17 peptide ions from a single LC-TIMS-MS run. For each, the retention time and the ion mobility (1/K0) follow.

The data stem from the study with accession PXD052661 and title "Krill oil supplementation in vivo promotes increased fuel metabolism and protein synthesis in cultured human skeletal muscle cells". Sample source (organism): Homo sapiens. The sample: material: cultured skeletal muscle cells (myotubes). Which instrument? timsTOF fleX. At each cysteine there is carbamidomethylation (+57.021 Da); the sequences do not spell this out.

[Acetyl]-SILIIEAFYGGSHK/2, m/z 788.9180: 58.0 min, 1/K0 1.007
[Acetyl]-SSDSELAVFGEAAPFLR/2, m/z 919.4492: 57.8 min, 1/K0 1.130
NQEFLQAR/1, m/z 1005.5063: 14.1 min, 1/K0 1.274
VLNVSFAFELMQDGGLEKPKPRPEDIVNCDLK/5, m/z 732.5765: 47.1 min, 1/K0 0.911
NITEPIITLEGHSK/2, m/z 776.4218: 26.3 min, 1/K0 0.999
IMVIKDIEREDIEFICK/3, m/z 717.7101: 35.7 min, 1/K0 0.855
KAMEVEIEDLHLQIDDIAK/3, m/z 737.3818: 38.8 min, 1/K0 0.893
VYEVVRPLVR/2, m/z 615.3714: 20.7 min, 1/K0 0.879
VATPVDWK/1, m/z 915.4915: 19.6 min, 1/K0 1.273
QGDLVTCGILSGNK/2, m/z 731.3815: 27.1 min, 1/K0 0.917
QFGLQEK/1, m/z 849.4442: 13.4 min, 1/K0 1.174
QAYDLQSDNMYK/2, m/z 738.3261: 19.1 min, 1/K0 0.927
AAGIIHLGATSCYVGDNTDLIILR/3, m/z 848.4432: 43.7 min, 1/K0 0.891
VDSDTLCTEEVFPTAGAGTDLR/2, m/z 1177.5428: 35.7 min, 1/K0 1.139
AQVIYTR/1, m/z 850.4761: 10.5 min, 1/K0 1.213
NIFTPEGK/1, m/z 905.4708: 16.4 min, 1/K0 1.241
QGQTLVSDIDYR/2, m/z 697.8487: 24.1 min, 1/K0 0.923